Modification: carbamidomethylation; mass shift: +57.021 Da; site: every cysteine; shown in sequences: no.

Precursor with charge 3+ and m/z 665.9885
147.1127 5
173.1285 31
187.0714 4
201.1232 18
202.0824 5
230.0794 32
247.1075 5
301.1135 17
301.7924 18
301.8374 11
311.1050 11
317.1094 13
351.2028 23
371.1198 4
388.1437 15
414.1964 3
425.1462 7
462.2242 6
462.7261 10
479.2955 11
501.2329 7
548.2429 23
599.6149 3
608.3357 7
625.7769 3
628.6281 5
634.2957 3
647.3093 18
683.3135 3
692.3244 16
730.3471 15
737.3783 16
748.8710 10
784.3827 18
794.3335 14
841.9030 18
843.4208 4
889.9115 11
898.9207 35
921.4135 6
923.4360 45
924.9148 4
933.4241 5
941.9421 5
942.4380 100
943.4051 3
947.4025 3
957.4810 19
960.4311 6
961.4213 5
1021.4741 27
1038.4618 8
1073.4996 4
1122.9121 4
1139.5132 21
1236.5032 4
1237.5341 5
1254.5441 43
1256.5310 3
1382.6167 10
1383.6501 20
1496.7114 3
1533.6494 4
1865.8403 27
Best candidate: ISNDALKDTDGEEEKGFK
Probability correct: 99%
Modified residues: none
Elemental formula: C84H134N22O34
Calculated monoisotopic mass: 1994.9433 Da
Error: +0.2 ppm
Protein: aldehyde dehydrogenase (NAD(+)) (SMACR_03754, A0A8S8ZIJ7)
Protein positions: 100-117
Residues whose order the peaks leave open: N3-A5, G11-E12, G16-F17
Peak identities:
147.1127 5 y1
173.1285 31 a2
187.0714 4 ?
201.1232 18 b2
202.0824 5 ?
230.0794 32 ?
247.1075 5 ?
301.1135 17 int. NDA
301.7924 18 ?
301.8374 11 ?
311.1050 11 ?
317.1094 13 int. SND
351.2028 23 y3
371.1198 4 ?
388.1437 15 int. SNDA
414.1964 3 int. NDAL
425.1462 7 ?
462.2242 6 y8^2+
462.7261 10 ?
479.2955 11 y4
501.2329 7 b5
548.2429 23 ?
599.6149 3 ?
608.3357 7 y5
625.7769 3 ?
628.6281 5 ?
634.2957 3 ?
647.3093 18 ?
683.3135 3 y12-NH3^2+
692.3244 16 ?
730.3471 15 ?
737.3783 16 y6
748.8710 10 ?
784.3827 18 ?
794.3335 14 ?
841.9030 18 ?
843.4208 4 ?
889.9115 11 y16-NH3^2+
898.9207 35 ?
921.4135 6 ?
923.4360 45 y8
924.9148 4 ?
933.4241 5 y17-NH3^2+
941.9421 5 y17^2+
942.4380 100 ?
943.4051 3 ?
947.4025 3 ?
957.4810 19 ?
960.4311 6 ?
961.4213 5 ?
1021.4741 27 ?
1038.4618 8 y9
1073.4996 4 b10
1122.9121 4 ?
1139.5132 21 y10
1236.5032 4 ?
1237.5341 5 y11-NH3
1254.5441 43 y11
1256.5310 3 ?
1382.6167 10 y12
1383.6501 20 ?
1496.7114 3 ?
1533.6494 4 ?
1865.8403 27 y17-NH3

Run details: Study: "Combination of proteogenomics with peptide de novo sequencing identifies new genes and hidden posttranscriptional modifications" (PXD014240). The sample was obtained from Sordaria macrospora. Conditions of this sample: strain: R19027 (wild type); genotype: wild type; genome: PRJNA391581; material: mycelium; time: 7 days; medium: BMM liquid medium; method: trypsin digestion, pH 8. Protein cleavage by trypsin.